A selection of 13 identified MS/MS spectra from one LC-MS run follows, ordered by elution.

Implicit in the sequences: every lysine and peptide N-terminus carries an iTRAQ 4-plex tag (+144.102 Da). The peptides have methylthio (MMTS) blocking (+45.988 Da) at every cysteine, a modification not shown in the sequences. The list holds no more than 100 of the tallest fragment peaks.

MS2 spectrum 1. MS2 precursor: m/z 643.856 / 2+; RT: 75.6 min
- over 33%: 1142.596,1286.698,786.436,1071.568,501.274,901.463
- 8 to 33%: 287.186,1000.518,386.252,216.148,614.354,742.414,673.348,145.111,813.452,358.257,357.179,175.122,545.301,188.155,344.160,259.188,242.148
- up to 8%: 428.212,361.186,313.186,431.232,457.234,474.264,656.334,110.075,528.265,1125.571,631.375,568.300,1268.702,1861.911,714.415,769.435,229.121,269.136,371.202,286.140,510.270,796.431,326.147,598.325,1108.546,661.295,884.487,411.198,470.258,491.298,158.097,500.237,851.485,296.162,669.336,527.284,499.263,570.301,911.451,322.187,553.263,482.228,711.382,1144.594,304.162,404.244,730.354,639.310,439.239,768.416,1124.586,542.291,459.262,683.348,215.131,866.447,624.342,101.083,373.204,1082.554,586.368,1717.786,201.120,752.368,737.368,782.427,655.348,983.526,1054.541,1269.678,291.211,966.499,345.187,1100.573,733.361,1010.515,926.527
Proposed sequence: AAVDLQALGER, very strong
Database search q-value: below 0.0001 | From protein: Ribonuclease PH (rph, A0A2W1K0A0) | Location: 101-111 | Observed mass: 1285.697 Da | Order taken from the database: none
Fragment annotation:
ion	m/z
y7	786.436
y10	1071.568
b4	501.274
y8	901.463
b2	287.186
y9	1000.518
b3	386.252
b1	216.148
b5	614.354
b6	742.414
y6	673.348
b7	813.452
a3	358.257
y1	175.122
y5	545.301
a1	188.155
y3-NH3	344.160
a2	259.188
int LQ	242.148
int DLQA	428.212
y3	361.186
int LQA	313.186
y4-NH3	457.234
y4	474.264
y6-NH3	656.334
y5-NH3	528.265
y7-NH3	769.435
b7-NH3	796.431
y5-H2O	527.284
y2	304.162
y7-H2O	768.416
a5	586.368
y6-H2O	655.348
y9-NH3	983.526
y10-NH3	1054.541
b8	926.527

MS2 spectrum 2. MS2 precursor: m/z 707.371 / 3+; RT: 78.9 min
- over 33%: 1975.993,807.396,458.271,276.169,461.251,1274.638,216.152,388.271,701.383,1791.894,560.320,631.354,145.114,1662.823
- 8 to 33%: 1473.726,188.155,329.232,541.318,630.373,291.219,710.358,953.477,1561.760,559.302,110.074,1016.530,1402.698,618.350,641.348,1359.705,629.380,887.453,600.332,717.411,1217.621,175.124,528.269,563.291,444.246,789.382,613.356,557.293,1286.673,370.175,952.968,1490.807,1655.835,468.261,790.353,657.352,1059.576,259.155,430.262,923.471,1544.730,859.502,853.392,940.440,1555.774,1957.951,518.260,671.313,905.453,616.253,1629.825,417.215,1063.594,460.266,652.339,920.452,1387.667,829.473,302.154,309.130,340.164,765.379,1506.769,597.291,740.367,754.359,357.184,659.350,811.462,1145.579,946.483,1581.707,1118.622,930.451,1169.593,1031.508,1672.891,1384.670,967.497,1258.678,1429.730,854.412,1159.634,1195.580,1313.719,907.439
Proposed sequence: ALETAAQGGTLRPFTGETR, strong
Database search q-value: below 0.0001 | From protein: S-adenosylmethionine:tRNA ribosyltransferase-isomerase (queA, B5EK09) | Location: 258-276 | Observed mass: 2119.091 Da | Order taken from the database: A1-L2, T4-A6, Q7-R12, F14-E17, T18-R19
Fragment annotation:
ion	m/z
y7	807.396
b3	458.271
y2	276.169
y12-NH3	1274.638
b6	701.383
y17	1791.894
y16	1662.823
y14-NH3	1473.726
a1	188.155
b2	329.232
b4-H2O	541.318
y6	710.358
y13-NH3	1402.698
y17-H2O++	887.453
y11-NH3	1217.621
y7-H2O	789.382
y9-NH3	1059.576
y8-NH3	946.483
y10-H2O	1159.634
b12	1313.719

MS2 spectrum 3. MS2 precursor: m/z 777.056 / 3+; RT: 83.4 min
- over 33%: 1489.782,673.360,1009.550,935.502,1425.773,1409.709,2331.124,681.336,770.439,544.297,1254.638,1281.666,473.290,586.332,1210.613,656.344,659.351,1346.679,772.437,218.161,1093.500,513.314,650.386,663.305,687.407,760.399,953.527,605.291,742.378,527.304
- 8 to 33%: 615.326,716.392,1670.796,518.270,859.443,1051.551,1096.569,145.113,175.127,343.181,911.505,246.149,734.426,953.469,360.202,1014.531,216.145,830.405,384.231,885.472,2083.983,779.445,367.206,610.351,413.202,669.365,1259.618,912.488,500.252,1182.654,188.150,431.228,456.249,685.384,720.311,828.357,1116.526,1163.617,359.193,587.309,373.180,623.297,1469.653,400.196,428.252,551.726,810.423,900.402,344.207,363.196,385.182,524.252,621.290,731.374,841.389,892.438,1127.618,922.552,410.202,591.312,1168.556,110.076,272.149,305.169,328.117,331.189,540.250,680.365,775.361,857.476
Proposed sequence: TGGLADTVTDADDFRHPLQR, strong
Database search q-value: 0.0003 | From protein: Glycogen synthase (glgA, A0A2W1KN69) | Location: 403-422 | Observed mass: 2328.146 Da | Order taken from the database: A5-D6, V8-D10, A11-D13, F14-R15, P17-R20
Fragment annotation:
ion	m/z
y10	1254.638
b4	473.290
b6	659.351
a1	218.161
y4	513.314
y5	650.386
b7	760.399
y7	953.527
b7-H2O	742.378
y14	1670.796
y8-NH3	1051.551
b3	360.202
y19	2083.983
b16-NH3++	900.402

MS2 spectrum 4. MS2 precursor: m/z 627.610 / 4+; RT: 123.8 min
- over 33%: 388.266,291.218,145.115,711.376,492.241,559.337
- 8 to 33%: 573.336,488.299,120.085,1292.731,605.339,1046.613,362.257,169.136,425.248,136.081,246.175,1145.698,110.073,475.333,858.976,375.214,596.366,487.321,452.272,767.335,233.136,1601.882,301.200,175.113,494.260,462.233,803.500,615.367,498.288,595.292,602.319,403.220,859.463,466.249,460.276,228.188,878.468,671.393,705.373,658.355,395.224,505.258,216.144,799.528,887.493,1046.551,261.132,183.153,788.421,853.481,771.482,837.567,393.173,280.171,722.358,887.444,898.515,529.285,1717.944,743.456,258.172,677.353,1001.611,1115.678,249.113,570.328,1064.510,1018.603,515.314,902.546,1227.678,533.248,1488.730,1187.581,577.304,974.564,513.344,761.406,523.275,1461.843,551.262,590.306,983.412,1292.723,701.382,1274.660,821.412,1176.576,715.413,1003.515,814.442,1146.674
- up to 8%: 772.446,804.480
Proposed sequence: MVLAPAAEGSPVDIIRGPNIAK, strong
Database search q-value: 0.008 | Observed mass: 2506.411 Da | Order taken from the database: M1-V2, P5-R16, G17-N19
Fragment annotation:
ion	m/z
y1	291.218
b4	559.337
b3	488.299
y2	362.257
y3	475.333
b2	375.214
y6	743.456

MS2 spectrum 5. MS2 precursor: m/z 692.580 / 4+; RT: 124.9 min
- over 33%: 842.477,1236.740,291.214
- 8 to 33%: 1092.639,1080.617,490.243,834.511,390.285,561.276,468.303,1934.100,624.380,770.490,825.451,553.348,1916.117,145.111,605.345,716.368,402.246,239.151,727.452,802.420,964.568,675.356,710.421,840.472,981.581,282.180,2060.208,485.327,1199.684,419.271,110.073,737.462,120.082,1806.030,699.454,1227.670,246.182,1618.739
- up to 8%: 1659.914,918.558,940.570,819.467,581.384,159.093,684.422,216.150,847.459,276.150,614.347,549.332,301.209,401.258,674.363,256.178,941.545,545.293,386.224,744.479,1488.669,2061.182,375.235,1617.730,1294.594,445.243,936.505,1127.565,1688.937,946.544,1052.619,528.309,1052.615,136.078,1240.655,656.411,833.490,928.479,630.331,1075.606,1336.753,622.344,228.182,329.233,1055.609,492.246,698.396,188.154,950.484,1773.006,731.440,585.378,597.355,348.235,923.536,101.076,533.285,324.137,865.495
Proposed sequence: MVDALQFSEEHGEVCPAQWQK isolated at M+1, strong
Observed mass: 2766.291 Da (M+1 peak) | Order taken from the database: V2-D3, F7-E10, H11-G12, V14-Q18
Fragment annotation:
ion	m/z
y1	291.214
b3	490.243
b4	561.276
y3	605.345
y4-NH3	716.368
y2-NH3	402.246
b6	802.420
y2	419.271
Imm-H	110.073
Imm-F	120.082
b13 M+1	1618.739
Imm-W	159.093
b1	276.150
y2-H2O	401.258
b5	674.363
b12	1488.669
b13	1617.730
b10	1294.594
a4	533.285

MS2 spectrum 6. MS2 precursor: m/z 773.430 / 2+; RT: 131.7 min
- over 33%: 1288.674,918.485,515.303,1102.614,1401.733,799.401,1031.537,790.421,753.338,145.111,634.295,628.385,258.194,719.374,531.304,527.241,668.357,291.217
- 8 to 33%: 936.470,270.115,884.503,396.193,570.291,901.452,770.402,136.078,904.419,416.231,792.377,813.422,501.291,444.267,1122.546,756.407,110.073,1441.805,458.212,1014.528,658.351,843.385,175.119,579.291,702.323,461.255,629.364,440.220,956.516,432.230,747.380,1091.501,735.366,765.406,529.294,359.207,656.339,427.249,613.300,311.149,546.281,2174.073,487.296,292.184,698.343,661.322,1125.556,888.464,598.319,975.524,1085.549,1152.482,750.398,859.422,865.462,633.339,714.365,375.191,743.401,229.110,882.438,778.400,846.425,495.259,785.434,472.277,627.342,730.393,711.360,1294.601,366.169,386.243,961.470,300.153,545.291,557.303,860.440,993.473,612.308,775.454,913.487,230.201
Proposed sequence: LWAIQAGVGMISR, very strong
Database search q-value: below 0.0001 | From protein: Folate-binding protein (DN052_01405, A0A2W1KR14) | Location: 183-195 | Observed mass: 1544.845 Da | Order taken from the database: V8-S12
Fragment annotation:
ion	m/z
y12	1288.674
y9	918.485
b3	515.303
y11	1102.614
y8	790.421
b4	628.385
b1	258.194
y7	719.374
b7	884.503
y9-NH3	901.452
b2	444.267
y10-NH3	1014.528
y1	175.119
y5-NH3	546.281
y11-NH3	1085.549
y5-H2O	545.291
a1	230.201

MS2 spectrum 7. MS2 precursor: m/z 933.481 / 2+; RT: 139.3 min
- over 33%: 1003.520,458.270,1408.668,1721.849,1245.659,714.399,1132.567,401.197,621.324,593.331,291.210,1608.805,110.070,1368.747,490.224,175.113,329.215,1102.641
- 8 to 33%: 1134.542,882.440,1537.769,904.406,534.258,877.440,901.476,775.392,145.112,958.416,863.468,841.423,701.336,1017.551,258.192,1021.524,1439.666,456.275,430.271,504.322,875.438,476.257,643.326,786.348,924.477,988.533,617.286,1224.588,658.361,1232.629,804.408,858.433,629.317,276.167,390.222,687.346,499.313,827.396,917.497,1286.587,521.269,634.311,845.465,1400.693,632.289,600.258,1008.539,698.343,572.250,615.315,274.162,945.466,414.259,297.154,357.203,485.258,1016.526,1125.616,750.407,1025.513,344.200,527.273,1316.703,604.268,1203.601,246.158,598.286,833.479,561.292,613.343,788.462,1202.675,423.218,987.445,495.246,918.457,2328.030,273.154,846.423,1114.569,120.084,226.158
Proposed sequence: LAEYLEASMPIEVTR, very strong
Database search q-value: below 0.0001 | Observed mass: 1864.947 Da | Order taken from the database: A7-S8, M9-V13, T14-R15
Fragment annotation:
ion	m/z
y9	1003.520
b3	458.270
y11	1245.659
y10	1132.567
y14	1608.805
b9-H2O	1134.542
y13	1537.769
b6	863.468
b1	258.192
b8	1021.524
a3	430.271
parent-H2O++	924.477
y2	276.167
y7	845.465
y10-H2O	1114.569

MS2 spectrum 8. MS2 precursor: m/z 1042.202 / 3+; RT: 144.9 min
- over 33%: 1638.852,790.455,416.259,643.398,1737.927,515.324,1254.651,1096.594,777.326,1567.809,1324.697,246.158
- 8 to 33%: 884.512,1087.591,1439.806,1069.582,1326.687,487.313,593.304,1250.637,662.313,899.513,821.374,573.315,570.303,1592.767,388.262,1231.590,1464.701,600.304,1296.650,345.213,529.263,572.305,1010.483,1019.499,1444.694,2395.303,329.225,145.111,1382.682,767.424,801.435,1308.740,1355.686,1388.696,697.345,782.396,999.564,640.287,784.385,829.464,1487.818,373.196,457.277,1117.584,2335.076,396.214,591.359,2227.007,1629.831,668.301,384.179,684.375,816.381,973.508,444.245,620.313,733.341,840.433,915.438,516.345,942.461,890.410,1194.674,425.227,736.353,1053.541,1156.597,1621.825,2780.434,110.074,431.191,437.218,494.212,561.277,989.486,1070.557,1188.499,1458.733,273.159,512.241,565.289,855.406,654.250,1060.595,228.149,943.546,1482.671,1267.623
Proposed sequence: TVAVQFPAEYHVAELAGQAAQFHLQVR, very strong
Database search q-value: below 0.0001 | From protein: Trigger factor (tig, B7J789) | Location: 218-244 | Observed mass: 3123.584 Da | Order taken from the database: P7-E9, E14-A16, G17-Q18, A19-R27
Fragment annotation:
ion	m/z
y15	1638.852
b6	790.455
b3	416.259
b5	643.398
y16	1737.927
b4	515.324
y11	1254.651
y14	1567.809
b1	246.158
b9	1087.591
y9	1069.582
b10	1250.637
a3	388.262
b23-H2O++	1296.650
y15-NH3	1621.825
y25	2780.434
Imm-H	110.074
b9-NH3	1070.557

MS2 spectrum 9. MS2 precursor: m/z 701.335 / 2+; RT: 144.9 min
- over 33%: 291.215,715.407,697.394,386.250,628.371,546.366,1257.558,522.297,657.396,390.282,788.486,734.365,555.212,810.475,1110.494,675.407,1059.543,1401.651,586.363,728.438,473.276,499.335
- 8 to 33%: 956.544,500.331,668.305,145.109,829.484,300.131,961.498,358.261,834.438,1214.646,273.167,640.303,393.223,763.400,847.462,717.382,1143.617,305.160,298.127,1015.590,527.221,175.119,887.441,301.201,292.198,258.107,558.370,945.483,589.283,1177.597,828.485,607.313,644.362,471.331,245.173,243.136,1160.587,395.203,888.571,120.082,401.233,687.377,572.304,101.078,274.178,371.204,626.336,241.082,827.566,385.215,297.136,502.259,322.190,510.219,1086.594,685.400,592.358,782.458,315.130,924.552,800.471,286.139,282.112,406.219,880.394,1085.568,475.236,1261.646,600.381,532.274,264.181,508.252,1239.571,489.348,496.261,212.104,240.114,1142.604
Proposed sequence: FCNLPDSLFR, strong
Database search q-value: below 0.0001 | From protein: Isochorismatase family protein (DN052_13235, A0A2W1K183) | Location: 41-50 | Observed mass: 1400.655 Da | Order taken from the database: P5-D6, S7-L8
Fragment annotation:
ion	m/z
y4	522.297
y6	734.365
b3	555.212
y9	1110.494
b4	668.305
cleaved tag	145.109
y8	961.498
a4	640.303
y7	847.462
y2-NH3	305.160
a3	527.221
y1	175.119
Imm-F	120.082
y2	322.190
b6	880.394
a1	264.181

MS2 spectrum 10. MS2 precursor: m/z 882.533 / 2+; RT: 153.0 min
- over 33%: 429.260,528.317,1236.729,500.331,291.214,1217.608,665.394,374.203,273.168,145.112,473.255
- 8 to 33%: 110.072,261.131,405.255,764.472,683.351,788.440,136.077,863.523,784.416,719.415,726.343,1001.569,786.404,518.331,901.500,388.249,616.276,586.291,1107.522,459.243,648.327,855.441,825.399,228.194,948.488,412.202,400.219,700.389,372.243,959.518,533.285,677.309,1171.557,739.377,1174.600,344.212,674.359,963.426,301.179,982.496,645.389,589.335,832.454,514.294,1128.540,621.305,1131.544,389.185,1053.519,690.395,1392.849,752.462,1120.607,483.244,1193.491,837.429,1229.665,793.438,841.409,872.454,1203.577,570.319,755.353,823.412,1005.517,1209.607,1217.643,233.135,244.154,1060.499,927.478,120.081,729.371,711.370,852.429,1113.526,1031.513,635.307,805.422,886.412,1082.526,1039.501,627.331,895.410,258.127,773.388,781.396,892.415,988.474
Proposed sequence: QVGVPYIVVFLNK, very strong
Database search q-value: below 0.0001 | From protein: Elongation factor Tu (tuf, A0A179BLI9) | Location: 125-137 | Observed mass: 1763.051 Da | Order taken from the database: P5-Y6, I7-V8, V9-L11
Fragment annotation:
ion	m/z
b3	429.260
b4	528.317
y9	1236.729
y3-H2O	500.331
y1	291.214
b1	273.168
y2	405.255
y5	764.472
b6	788.440
Imm-Y	136.077
int PYIVVF	719.415
b2	372.243
y11	1392.849
Imm-F	120.081

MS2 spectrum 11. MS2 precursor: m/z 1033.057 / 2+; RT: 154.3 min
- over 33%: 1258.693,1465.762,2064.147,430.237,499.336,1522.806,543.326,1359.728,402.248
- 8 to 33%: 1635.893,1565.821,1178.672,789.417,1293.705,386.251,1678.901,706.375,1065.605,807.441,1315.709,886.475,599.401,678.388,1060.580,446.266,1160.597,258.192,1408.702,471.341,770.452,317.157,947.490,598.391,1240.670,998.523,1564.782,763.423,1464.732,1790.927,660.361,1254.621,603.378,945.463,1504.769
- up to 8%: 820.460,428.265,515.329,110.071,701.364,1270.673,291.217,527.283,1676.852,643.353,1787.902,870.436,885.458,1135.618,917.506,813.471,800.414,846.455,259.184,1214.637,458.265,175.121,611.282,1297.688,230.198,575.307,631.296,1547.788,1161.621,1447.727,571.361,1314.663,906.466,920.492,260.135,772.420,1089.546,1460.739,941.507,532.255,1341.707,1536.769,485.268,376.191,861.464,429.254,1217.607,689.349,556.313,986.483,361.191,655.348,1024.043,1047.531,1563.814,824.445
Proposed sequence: DGILYTPTLTSALEGITR, very strong
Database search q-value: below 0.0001 | From protein: Branched-chain-amino-acid aminotransferase (ilvE, A0A179BFF6) | Location: 205-222 | Observed mass: 2064.099 Da | Order taken from the database: L9-T10, S11-L13, I16-T17
Fragment annotation:
ion	m/z
y12	1258.693
b3	430.237
y14	1522.806
b4	543.326
y13	1359.728
a3	402.248
y15	1635.893
b6-H2O	789.417
b5	706.375
b6	807.441
b7-H2O	886.475
a5	678.388
y10	1060.580
y4	446.266
b2	317.157
y12-H2O	1240.670
y14-H2O	1504.769
y4-H2O	428.265
a4	515.329
b15	1676.852
y8	846.455
y1	175.121
y5	575.307
y11	1161.621
b1	260.135
y13-H2O	1341.707
y4-NH3	429.254
parent-H2O++	1024.043

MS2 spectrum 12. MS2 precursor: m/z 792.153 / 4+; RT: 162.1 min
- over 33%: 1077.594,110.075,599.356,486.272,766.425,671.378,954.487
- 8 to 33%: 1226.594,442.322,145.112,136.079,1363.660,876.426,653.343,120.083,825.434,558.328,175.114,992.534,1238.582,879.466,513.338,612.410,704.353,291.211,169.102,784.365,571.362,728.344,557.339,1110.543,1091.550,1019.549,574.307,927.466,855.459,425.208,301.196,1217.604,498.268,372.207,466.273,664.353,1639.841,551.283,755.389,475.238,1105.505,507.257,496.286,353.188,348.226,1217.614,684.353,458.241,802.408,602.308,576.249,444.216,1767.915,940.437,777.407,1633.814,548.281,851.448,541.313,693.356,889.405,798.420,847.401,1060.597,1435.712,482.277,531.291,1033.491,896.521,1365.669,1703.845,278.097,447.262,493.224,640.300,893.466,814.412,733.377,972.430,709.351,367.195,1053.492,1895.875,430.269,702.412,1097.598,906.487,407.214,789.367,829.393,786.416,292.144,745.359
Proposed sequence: VQNIPEEHM(ox)PALLAVHCPTILFPYAR, strong
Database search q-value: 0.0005 | From protein: Protein-export protein SecB (secB, B5EKH2) | Location: 85-110 | Observed mass: 3164.583 Da | Order taken from the database: V1-N3, P5-E7, P10-A14, P18-I20, F22-A25
Fragment annotation:
ion	m/z
y9	1077.594
b4	599.356
b3	486.272
y6	766.425
b7	954.487
y10	1226.594
y11	1363.660
y5	653.343
Imm-F	120.083
y1	175.114
b9	1238.582
a4	571.362
b8	1091.550
y9-NH3	1060.597
b14	1703.845
b15-NH3++	893.466

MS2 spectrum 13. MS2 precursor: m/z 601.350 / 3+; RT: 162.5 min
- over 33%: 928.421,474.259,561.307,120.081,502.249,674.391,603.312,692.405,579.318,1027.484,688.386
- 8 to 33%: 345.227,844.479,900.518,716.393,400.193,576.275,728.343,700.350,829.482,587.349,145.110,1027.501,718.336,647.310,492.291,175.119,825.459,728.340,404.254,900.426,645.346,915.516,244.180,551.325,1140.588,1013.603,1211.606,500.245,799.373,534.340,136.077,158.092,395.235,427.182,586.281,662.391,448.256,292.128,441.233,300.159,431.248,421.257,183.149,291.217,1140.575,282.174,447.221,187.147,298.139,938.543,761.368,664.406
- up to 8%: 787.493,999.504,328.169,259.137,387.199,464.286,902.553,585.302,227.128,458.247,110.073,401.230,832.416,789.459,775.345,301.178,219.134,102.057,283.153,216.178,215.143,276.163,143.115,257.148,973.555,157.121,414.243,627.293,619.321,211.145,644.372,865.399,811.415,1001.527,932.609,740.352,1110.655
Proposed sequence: VTFSLPLALIQAQTR, very strong
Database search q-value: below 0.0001 | From protein: 4-hydroxy-3-methylbut-2-enyl diphosphate reductase (ispH, B5ERJ7) | Location: 298-312 | Observed mass: 1801.028 Da | Order taken from the database: Q11-Q13
Fragment annotation:
ion	m/z
b4-H2O	561.307
Imm-F	120.081
b5-H2O	674.391
y5	603.312
b5	692.405
b4	579.318
b2	345.227
y8	900.518
y6	716.393
y7	829.482
b3	492.291
y1	175.119
b1	244.180
a4	551.325
y9	1013.603
y1-NH3	158.092
y5-NH3	586.281
a5	664.406
y2-NH3	259.137
y3-NH3	387.199
b7	902.553
y5-H2O	585.302
b6	789.459
a1	216.178
y2	276.163
y10	1110.655

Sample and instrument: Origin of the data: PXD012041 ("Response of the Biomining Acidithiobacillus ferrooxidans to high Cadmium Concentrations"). Sampled organism(s): Acidithiobacillus ferrooxidans ATCC 53993. Sample conditions: strain: ATCC 53993; material: cells; itraq mix: control (114), adapted to 100 mM CdSO4 (115), 60 min shock in 75 mM CdSO4 (116). Proteolysis was carried out with trypsin. The data come from TripleTOF 5600.